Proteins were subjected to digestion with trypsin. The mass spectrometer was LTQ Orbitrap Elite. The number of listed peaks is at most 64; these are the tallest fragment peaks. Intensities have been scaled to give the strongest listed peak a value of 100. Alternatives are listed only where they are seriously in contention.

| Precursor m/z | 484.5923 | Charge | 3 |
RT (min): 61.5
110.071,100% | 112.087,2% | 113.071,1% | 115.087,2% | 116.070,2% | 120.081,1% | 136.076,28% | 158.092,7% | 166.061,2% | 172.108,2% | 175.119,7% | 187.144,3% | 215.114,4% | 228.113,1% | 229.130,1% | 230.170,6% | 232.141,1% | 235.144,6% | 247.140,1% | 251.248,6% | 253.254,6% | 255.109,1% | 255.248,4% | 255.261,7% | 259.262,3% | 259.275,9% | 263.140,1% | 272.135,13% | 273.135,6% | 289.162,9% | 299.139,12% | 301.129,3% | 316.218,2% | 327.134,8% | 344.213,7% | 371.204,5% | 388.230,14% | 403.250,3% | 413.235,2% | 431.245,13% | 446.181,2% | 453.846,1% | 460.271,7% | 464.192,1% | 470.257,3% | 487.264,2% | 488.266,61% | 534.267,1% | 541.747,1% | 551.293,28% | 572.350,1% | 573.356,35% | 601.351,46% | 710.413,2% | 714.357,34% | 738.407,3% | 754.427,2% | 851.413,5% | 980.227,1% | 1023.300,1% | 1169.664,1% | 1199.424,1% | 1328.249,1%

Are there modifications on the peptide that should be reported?
Yes. On the peptide: a TMT 6/10/11-plex tag on the N-terminus.

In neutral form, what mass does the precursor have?
1450.755 Da, which is the difference m/z − 1.00728 multiplied by 3.

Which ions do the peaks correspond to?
{"y1 +R": 175.119, "y2 +G": 232.141, "y3 +G": 289.162, "y4 +V": 388.230, "y5 +Y": 551.293, "y6 +Y": 714.357, "y7 +H": 851.413, "b1 +[+229.1629]-N": 344.213, "b2 +S": 431.245, "b3 +G": 488.266, "b4 +I": 601.351, "b5 +H": 738.407, "y1-17": 158.092, "y2-17": 215.114, "y3-17": 272.135, "y4-17": 371.204, "y5-17": 534.267, "b2-18": 413.235, "b3-18": 470.257, "a1": 316.218, "a2": 403.250, "a3": 460.271, "a4": 573.356, "a5": 710.413, "YV-28 internal": 235.144, "YV internal": 263.140, "HY-28 internal": 273.135, "YY-28 internal": 299.139, "HY internal": 301.129, "YY internal": 327.134, "HYY internal": 464.192, "immonium H": 110.071, "immonium R-17": 112.087, "immonium Y": 136.076, "cleaved tag": 230.170}

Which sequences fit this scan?
[+229.1629]-NSGIHYYVGGR (prob. 0.99)